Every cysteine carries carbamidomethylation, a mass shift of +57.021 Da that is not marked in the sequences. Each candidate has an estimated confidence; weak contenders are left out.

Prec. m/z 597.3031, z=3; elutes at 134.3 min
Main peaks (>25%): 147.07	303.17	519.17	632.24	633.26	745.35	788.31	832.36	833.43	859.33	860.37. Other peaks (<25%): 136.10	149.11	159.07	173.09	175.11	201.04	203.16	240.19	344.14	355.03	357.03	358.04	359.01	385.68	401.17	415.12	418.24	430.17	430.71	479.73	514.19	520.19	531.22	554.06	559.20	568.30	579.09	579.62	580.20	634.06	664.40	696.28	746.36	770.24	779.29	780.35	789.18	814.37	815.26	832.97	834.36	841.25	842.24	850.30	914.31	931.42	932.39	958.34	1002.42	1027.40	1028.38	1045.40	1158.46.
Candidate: ASN(deam)GDITQAVSLLTDQR
Reliability: 0.95
Modified residues: deamidation on N3; Elemental formula: C73H124N22O30; Calculated mass: 1788.8854 Da; Error: +1.2 ppm; Bond coverage: 11 of 16; Protein match: Ubiquitin carboxyl-terminal hydrolase 28 (Usp28, Q5I043); Residues: 46-62; Species: Mus musculus; Order not fixed by the main ion series: A1-S2, N3-I6, T7-Q8
What each peak is: 159.07 is b2, 175.11 is y1, 303.17 is y2, 385.68 is b8-H2O++, 401.17 is y3-NH3, 418.24 is y3, 430.17 is b9++, 479.73 is b10++, 514.19 is b11-H2O++, 519.17 is y4, 520.19 is y4 isotope, 531.22 is a6, 559.20 is b6, 579.62 is b12++, 632.24 is y5, 633.26 is y5 isotope, 745.35 is y6, 746.36 is y6 isotope, 770.24 is b8-H2O, 788.31 is b8, 789.18 is b8 isotope, 814.37 is y7-H2O, 815.26 is y7-H2O isotope, 832.36 is y7, 859.33 is b9, 860.37 is b9 isotope, 931.42 is y8, 958.34 is b10, 1002.42 is y9, 1027.40 is b11-H2O, 1045.40 is b11, 1158.46 is b12

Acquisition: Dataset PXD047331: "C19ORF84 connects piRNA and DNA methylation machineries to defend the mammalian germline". This one is from Mus musculus. The peptides result from digestion with trypsin. For these measurements the instrument was Orbitrap Fusion Lumos and fragmentation was done by HCD. Fragment m/z values are accurate only to about 0.5.